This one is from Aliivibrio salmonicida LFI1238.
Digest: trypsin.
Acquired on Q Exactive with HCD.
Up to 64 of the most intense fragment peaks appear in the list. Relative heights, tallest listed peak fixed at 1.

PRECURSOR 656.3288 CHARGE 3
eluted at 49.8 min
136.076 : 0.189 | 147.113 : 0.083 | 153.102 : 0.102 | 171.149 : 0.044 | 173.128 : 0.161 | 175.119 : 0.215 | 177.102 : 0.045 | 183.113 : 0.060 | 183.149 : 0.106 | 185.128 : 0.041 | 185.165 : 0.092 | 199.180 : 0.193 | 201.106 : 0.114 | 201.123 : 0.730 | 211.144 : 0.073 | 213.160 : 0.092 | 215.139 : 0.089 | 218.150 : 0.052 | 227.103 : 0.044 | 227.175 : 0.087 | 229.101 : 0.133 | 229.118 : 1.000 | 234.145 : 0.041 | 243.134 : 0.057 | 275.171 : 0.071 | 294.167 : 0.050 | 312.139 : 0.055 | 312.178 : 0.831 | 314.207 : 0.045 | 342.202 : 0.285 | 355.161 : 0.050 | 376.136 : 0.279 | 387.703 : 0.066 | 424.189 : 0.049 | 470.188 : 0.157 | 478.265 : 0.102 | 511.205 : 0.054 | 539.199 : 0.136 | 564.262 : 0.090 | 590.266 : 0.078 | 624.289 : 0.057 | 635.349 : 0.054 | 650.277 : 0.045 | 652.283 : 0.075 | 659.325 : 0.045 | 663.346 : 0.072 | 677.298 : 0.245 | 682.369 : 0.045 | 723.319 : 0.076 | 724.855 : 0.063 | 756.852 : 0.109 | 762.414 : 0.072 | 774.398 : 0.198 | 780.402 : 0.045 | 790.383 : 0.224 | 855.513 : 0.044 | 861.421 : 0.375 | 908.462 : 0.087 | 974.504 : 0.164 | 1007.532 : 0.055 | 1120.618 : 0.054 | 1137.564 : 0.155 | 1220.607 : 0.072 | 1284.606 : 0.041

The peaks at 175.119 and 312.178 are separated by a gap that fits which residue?
The gap equals 137.059 and corresponds to histidine (H), which has a residue mass of 137.059.

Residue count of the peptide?
16 residues in total.

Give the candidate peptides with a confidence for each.
#1 VEILPMM[+15.9949]YLALSYDHR (very likely, 85%)
#2 VEILPM[+15.9949]MYLALSYDHR (long shot, 15%)

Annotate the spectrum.
y1 (175.119) | y2 (312.178) | y4 (590.266) | y5 (677.298) | y6 (790.383) | y7 (861.421) | y8 (974.504) | y9 (1137.564) | y10 (1284.606) | y12(2+) (756.852) | b2 (229.118) | b3 (342.202) | y2-H2O (294.167) | y10-CH4SO (1220.607) | y12-CH4SO(2+) (724.855) | a2 (201.123) | a3 (314.207) | LP-CO internal (183.149) | LA internal (185.128) | IL-CO internal (199.180) | PM-CO internal (201.106) | LP internal (211.144) | EI-CO internal (215.139) | IL internal (227.175) | PM internal (229.101) | EI internal (243.134) | PMM[+15.9949] internal (376.136) | M[+15.9949]YL internal (424.189) | PMM[+15.9949]Y internal (539.199) | PMM[+15.9949]YL internal (652.283) | PMM[+15.9949]YLA internal (723.319) | imm. Y (136.076)

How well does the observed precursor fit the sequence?
The m/z calculates to 656.3304, so the error is -2.4 ppm.